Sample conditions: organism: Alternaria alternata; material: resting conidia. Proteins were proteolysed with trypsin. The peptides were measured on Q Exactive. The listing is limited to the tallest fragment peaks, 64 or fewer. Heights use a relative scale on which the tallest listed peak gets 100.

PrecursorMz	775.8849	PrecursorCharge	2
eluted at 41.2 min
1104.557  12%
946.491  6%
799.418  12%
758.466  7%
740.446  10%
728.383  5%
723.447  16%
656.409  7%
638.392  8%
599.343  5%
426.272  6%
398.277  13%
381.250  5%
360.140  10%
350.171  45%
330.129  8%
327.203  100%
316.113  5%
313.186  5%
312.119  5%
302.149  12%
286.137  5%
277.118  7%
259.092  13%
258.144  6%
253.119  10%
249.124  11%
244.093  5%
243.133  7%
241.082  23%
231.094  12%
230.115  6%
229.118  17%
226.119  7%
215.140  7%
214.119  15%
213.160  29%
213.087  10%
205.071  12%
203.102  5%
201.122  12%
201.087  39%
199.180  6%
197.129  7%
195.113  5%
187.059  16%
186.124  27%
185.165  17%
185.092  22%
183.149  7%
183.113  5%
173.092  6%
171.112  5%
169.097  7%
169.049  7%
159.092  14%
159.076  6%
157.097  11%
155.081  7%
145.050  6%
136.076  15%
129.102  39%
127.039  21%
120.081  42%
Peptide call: KLELDEAFTGVEEA
Assignment confidence: 80%
Precursor neutral mass: 1549.755 Da
Annotation:
b5	599.343
b6	728.383
b7	799.418
b8	946.491
b10	1104.557
y2-H2O	201.087
y3-H2O	330.129
immonium F	120.081